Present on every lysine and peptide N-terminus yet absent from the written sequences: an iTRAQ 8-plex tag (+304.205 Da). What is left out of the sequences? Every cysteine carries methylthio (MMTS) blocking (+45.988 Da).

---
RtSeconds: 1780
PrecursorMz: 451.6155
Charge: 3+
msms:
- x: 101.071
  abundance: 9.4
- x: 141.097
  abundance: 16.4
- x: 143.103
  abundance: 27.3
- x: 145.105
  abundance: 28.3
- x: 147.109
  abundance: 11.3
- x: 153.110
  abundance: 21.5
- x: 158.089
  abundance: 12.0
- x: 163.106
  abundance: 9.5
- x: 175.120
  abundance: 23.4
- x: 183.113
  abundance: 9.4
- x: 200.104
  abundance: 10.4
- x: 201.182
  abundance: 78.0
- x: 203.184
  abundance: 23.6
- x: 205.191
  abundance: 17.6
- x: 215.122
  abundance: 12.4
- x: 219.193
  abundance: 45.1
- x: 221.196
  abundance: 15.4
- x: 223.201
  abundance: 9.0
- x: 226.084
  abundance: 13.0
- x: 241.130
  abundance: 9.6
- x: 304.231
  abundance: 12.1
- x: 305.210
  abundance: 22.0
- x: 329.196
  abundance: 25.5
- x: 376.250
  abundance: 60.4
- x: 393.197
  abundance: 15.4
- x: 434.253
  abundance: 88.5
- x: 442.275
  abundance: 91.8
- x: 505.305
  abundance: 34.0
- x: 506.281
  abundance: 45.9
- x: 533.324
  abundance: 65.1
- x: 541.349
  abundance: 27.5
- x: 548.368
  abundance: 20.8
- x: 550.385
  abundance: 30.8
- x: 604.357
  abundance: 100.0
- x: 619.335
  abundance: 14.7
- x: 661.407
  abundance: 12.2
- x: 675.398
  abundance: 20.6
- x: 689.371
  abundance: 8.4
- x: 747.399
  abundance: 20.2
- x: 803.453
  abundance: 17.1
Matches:
1) EVAAQVK, probability 95%
Mods: only the fixed ones | Elemental formula: C46[13C]14H105N15[15N]2O17 | Monoisotopic mass: 1351.8285 Da | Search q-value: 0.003 | From protein: Parkinson disease protein 7 (PARK7, Q99497) | Protein positions: 176-182
Identified fragments:
101.07  immonium Q
305.21  intact tag
434.25  b1
533.32  b2
550.39  y2
604.36  b3
661.41  y3-NH3
675.40  b4
803.45  b5

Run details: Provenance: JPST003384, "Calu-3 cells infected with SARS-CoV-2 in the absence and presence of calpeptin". Origin (species): Homo sapiens. Experimental condition: strain: Calu-3; material: cells. The digestion used trypsin. The data come from TripleTOF 5600.